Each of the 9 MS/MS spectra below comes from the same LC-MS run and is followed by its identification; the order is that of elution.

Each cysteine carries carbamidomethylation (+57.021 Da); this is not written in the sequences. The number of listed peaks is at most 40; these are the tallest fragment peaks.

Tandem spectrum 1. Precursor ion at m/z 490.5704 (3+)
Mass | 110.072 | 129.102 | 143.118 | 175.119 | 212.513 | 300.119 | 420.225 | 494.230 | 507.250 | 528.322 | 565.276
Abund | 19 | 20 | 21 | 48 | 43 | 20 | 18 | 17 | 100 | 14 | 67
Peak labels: y1 175.119 | y4 420.225 | y5 507.250 | b5 494.230 | b6 565.276 | internal PSD 300.119 | H immonium 110.072
Possible identities: {"AGHDLAPSDVSSSAR": "90%"}

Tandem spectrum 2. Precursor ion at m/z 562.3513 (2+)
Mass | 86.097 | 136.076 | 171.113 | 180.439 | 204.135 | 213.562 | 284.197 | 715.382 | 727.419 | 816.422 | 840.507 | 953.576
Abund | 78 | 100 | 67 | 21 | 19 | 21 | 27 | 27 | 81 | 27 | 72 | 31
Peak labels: y2 204.135 | y7 727.419 | y8 840.507 | b2 171.113 | b3 284.197 | L/I immonium 86.097
Possible identities: {"VAILGRPNVGK": "90%"}

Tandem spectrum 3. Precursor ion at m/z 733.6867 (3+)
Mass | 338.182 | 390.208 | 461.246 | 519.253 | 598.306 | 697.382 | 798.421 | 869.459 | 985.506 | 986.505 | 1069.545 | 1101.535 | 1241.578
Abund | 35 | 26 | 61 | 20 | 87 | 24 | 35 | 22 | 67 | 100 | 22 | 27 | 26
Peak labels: y4 390.208 | y5 461.246 | y6 598.306 | y8 798.421 | y9 869.459 | y11 1069.545 | y13 1241.578 | b3 338.182
Possible identities: {"TVHTAYGLDGDAEATVHAGTGR": "90%"}

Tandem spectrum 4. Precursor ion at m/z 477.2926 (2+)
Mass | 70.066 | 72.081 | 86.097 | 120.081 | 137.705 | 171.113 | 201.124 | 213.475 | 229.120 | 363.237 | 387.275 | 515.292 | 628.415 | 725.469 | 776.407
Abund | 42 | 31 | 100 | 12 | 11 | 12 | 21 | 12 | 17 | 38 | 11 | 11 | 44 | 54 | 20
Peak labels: y3 387.275 | y6 628.415 | y7 725.469 | y7²⁺ 363.237 | b2 229.120 | a2 201.124 | P immonium 70.066 | V immonium 72.081 | L/I immonium 86.097
Possible identities: {"VEPGALLVR": "90%"}

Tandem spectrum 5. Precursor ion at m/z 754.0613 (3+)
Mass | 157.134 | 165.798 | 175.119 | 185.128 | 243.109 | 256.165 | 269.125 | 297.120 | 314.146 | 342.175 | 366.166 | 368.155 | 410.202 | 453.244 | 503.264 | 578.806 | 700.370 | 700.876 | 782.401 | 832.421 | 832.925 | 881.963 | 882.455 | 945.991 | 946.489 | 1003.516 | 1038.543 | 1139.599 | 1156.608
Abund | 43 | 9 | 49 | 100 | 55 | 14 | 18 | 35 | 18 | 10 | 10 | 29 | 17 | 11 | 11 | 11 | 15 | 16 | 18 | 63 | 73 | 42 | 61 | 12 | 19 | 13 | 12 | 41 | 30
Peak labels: y1 175.119 | y4 503.264 | y11 1156.608 | y11²⁺ 578.806 | y14²⁺ 700.370 | y16²⁺ 832.421 | y17²⁺ 881.963 | y19²⁺ 945.991 | y21²⁺ 1038.543 | b2 185.128 | b3 256.165 | y11-NH3 1139.599 | b5-NH3 410.202 | a2 157.134 | internal ANG 243.109 | internal AANG 314.146 | internal NGAV 342.175 | internal TYT 366.166 | y14²⁺ M+1 700.876 | y16²⁺ M+1 832.925 | y19²⁺ M+1 946.489
Possible identities: {"IAANGAVTYTAAPAALTAEGRDR": "90%"}

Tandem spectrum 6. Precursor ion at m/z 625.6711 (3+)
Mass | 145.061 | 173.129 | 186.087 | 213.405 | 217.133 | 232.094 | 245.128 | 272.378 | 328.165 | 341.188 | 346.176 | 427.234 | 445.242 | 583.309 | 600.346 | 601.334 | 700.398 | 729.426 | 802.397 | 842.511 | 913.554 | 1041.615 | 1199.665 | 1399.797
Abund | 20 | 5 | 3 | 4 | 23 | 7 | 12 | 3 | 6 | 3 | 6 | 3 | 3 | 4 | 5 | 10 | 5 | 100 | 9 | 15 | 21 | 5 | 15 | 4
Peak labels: y6 729.426 | y7 842.511 | y8 913.554 | y9 1041.615 | y11 1199.665 | y11²⁺ 600.346 | y13 1399.797 | y13²⁺ 700.398 | b2 145.061 | b3 232.094 | internal PF-CO 217.133 | internal PF 245.128 | internal PFT-H2O 328.165 | internal PFT 346.176
Possible identities: {"SGSPFTVSAQALPSRIEK": "90%"}

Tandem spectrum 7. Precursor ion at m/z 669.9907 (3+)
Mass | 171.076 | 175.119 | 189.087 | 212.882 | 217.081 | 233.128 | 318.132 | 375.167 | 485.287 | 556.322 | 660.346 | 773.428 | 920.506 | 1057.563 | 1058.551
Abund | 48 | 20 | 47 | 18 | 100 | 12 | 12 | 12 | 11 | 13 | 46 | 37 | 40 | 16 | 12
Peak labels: y1 175.119 | y5 660.346 | y6 773.428 | y7 920.506 | y8 1057.563 | b2 217.081 | b3 318.132 | a2 189.087 | internal PYN 375.167
Possible identities: {"TDTPYNTSAHFLWIGER": "90%"}

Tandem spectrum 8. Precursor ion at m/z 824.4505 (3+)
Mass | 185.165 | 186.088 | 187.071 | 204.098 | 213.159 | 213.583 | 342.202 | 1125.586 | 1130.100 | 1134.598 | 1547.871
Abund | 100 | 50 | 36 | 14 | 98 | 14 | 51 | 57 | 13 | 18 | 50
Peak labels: y2 204.098 | y10 1125.586 | y14 1547.871 | y21²⁺ 1130.100 | b2 213.159 | b3 342.202 | b11 1134.598 | y2-H2O 186.088 | y2-NH3 187.071 | a2 185.165
Possible identities: {"VLEVMAGSHPIVLPERPEVTLQG": "90%"}

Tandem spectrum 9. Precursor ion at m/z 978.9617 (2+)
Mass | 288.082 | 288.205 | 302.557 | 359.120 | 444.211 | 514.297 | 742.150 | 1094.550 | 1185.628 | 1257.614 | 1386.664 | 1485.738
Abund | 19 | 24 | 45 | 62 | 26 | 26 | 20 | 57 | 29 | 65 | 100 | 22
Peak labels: y10 1094.550 | y11 1257.614 | y12 1386.664 | y13 1485.738 | b3 288.082 | b4 359.120
Possible identities: {"GDDALVEYFNTQLTDGAK": "90%"}

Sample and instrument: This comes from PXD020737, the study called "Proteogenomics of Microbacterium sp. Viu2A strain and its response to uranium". The analysed material came from Microbacterium sp. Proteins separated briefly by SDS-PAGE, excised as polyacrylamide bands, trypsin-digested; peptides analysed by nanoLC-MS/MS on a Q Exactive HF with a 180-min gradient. The sample: strain: Viu2A. Digestion: trypsin. What were the spectra measured on? Q Exactive HF.